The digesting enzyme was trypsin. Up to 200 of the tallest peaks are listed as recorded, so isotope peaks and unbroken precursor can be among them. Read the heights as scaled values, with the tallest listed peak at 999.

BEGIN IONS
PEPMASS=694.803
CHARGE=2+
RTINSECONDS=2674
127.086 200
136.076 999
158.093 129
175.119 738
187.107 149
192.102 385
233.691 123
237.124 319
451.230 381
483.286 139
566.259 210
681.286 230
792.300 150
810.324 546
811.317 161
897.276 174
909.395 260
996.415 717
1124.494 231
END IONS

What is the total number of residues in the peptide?
Length: 11 residues.

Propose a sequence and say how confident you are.
#1 YTQSVEDDFER, very strong

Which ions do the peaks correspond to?
136.076,imm(Y)
158.093,y1-NH3
175.119,y1
187.107,int. SV
237.124,a2
451.230,y3
566.259,y4
681.286,y5
810.324,y6
909.395,y7
996.415,y8
1124.494,y9

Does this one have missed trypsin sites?
The peptide contains none.